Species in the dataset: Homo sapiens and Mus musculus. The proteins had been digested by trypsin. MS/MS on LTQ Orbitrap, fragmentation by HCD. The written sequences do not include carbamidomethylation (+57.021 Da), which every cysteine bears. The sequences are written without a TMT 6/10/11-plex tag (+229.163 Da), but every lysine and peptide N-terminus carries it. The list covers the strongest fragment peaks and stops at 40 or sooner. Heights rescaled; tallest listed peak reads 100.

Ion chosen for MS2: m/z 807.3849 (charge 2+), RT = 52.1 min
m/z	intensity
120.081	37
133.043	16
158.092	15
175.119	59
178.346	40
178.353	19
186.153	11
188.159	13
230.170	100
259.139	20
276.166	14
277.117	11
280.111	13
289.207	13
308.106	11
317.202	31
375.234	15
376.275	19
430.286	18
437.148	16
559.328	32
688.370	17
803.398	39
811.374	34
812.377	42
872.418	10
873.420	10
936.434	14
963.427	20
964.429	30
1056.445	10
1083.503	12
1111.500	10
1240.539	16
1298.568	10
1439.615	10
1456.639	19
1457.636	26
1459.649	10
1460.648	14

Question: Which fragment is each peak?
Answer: 175.119 [y1] | 276.166 [y2] | 375.234 [y3] | 811.374 [y6] | 317.202 [b1] | 430.286 [b2] | 559.328 [b3] | 688.370 [b4] | 803.398 [b5] | 963.427 [b6] | 158.092 [y1-NH3] | 259.139 [y2-NH3] | 289.207 [a1] | 277.117 [internal-FE] | 280.111 [internal-CF-CO] | 308.106 [internal-CF] | 437.148 [internal-CFE] | 120.081 [imm. F] | 133.043 [imm. C(cam)] | 230.170 [whole tag]

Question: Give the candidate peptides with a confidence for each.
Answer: SLEEDCFEVTR
Confidence: 99%

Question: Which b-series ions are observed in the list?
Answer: b1, b2, b3, b4, b5 and b6.

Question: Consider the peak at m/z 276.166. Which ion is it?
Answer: Ion: y2. m/z: 276.166. Corresponds to the last 2 residues (TR), charge 1+.

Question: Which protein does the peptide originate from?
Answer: Unconventional myosin-XIX (MYO19, Q96H55, Homo sapiens), residues 270 to 280; the same sequence is also encoded elsewhere (other genes: 1).

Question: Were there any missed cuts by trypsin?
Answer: No missed sites.